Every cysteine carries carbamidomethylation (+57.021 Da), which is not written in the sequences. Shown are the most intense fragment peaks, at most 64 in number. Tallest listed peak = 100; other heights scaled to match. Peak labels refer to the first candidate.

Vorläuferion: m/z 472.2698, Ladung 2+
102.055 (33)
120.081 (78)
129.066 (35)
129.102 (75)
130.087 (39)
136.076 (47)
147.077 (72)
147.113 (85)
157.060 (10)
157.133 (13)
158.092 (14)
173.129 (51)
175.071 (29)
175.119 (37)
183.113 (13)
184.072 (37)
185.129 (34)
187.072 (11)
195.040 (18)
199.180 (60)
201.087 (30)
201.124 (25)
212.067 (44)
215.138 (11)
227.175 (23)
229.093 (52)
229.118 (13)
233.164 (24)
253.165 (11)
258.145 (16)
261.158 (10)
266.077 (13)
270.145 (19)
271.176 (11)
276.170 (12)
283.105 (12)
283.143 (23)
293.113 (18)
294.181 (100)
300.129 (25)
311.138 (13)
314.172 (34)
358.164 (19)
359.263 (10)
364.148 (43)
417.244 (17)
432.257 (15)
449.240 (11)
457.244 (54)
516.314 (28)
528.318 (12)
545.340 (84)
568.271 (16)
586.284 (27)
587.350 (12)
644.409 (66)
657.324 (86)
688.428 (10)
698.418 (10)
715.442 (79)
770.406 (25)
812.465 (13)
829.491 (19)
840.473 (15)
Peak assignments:
- y1+ +K, 147.11
- y3+ +RE, 432.26
- y4+ +L, 545.34
- y5+ +V, 644.41
- y6+ +A, 715.44
- y7+ +N, 829.49
- b2+ +NN, 229.09
- b3+ +A, 300.13
- y1-H2O+, 129.10
- y1-NH3+, 130.09
- y2-H2O+, 258.15
- y4-NH3+, 528.32
- y6-NH3+, 698.42
- y7-NH3+, 812.47
- b2-NH3+, 212.07
- b3-NH3+, 283.11
- imm(E), 102.06
Rank 1: NNAVLREK
Confidence: 99%
Not ruled out: n/a
Precursor mass error: +0.4 ppm | Measured neutral mass: 942.525 Da

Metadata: Fragmentation | HCD. These are synthetic peptides, not a digest.